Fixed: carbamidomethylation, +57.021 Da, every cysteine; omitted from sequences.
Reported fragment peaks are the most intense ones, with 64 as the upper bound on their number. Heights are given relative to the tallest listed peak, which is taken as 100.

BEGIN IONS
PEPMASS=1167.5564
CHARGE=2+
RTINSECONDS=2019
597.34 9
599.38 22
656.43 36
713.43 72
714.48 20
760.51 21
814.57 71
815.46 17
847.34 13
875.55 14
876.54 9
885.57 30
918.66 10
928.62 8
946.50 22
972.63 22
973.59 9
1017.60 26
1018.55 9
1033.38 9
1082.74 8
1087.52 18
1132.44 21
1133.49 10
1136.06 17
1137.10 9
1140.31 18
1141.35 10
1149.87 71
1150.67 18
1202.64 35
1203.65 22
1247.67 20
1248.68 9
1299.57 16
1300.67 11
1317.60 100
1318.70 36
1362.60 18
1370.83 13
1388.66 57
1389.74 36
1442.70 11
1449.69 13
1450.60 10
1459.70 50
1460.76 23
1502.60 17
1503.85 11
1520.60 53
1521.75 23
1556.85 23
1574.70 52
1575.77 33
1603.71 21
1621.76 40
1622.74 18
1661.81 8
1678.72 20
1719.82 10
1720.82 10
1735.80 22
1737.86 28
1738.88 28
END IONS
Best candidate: VAVE(+14.02)ALYDAADDDSATGGPDLVR [85%]
Modifications: methylation on E4
Monoisotopic mass: 2333.1023 Da
Share of listed intensity explained: 85%
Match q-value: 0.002
From protein: Proteasome subunit beta (prcB, P9WHT9)
Position in protein: 223-245
Observed mass: 2333.098 Da
Order not fixed by the main ion series: V1-A2, V3-L6, P19-R23
Marked peaks: 599.38 y5; 656.43 y6; 713.43 y7; 814.57 y8; 885.57 y9; 972.63 y10; 1087.52 y11; 1202.64 y12; 1317.60 y13; 1388.66 y14; 1459.70 y15; 1574.70 y16; 1737.86 y17; 1082.74 y21 2+; 597.34 b6; 760.51 b7; 875.55 b8; 946.50 b9; 1017.60 b10; 1132.44 b11; 1247.67 b12; 1362.60 b13; 1449.69 b14; 1520.60 b15; 1621.76 b16; 1678.72 b17; 1735.80 b18; 1299.57 y13-H2O; 1442.70 y15-NH3; 1719.82 y17-H2O; 1502.60 b15-H2O; 1603.71 b16-H2O; 714.48 y7 13C; 815.46 y8 13C; 876.54 b8 13C; 973.59 y10 13C; 1018.55 b10 13C; 1133.49 b11 13C; 1203.65 y12 13C; 1248.68 b12 13C; 1300.67 y13-H2O 13C; 1318.70 y13 13C; 1389.74 y14 13C; 1450.60 b14 13C; 1460.76 y15 13C; 1521.75 b15 13C; 1575.77 y16 13C; 1622.74 b16 13C; 1720.82 y17-H2O 13C; 1738.88 y17 13C

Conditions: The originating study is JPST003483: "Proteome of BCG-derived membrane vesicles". Organism: Mycobacterium tuberculosis variant bovis BCG. The proteomes of membrane vesicles (extracellular vesicles) from Mycobacterium bovis BCG were compared between two culture conditions: static culture in Sauton's medium, used for vaccine production, and planktonic culture in Mueller-Hinton II broth. Two samples came from each condition. Conditions of this sample: strain: BCG; material: membrane vesicles; extract: SDS-PAGE in-gel tryptic digest. Proteins were subjected to digestion with trypsin. Instrument of acquisition: LTQ Orbitrap Velos Pro. Fragment m/z values are accurate only to about 0.5.